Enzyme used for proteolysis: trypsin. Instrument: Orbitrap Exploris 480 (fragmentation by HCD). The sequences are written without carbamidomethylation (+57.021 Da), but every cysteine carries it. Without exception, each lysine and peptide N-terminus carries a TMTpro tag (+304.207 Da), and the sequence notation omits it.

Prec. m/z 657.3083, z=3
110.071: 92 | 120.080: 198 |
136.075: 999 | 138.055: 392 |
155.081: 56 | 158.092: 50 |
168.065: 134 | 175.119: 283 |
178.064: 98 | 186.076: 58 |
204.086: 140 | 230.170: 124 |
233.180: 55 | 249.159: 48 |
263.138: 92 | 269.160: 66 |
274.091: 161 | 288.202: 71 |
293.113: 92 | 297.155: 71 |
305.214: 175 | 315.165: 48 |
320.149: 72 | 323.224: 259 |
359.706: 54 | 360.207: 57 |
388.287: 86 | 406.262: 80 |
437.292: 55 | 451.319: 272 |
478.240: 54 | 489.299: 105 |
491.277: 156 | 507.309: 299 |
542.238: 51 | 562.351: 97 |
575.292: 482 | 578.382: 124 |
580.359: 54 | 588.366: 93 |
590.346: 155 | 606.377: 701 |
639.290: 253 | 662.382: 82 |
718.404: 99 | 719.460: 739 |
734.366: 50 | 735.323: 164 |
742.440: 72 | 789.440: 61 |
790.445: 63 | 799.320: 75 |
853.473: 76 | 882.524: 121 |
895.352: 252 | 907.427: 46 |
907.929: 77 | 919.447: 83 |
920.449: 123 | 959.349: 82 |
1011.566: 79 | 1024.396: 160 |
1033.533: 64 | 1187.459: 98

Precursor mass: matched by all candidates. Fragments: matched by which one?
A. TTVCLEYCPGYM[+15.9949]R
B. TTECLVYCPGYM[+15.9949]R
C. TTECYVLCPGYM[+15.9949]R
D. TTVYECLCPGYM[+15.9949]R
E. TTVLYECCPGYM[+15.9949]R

E (TTVLYECCPGYM[+15.9949]R). For the b and y ions, the match counts are 8 for A, 7 for B, 7 for C, 8 for D and 12 for E.

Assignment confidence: 0.99
Assignments: 175.119 y1, 542.238 y4, 639.290 y5, 320.149 y5^2, 799.320 y6, 959.349 y7, 406.262 b1, 507.309 b2, 606.377 b3, 719.460 b4, 882.524 b5, 1011.566 b6, 158.092 y1-NH3, 478.240 y4-CH4SO, 575.292 y5-CH4SO, 735.323 y6-CH4SO, 895.352 y7-CH4SO, 1024.396 y8-CH4SO, 1187.459 y9-CH4SO, 489.299 b2-H2O, 588.366 b3-H2O, 578.382 a3, 155.081 internal PG, 293.113 internal YE, 136.075 imm(Y), 305.214 cleaved tag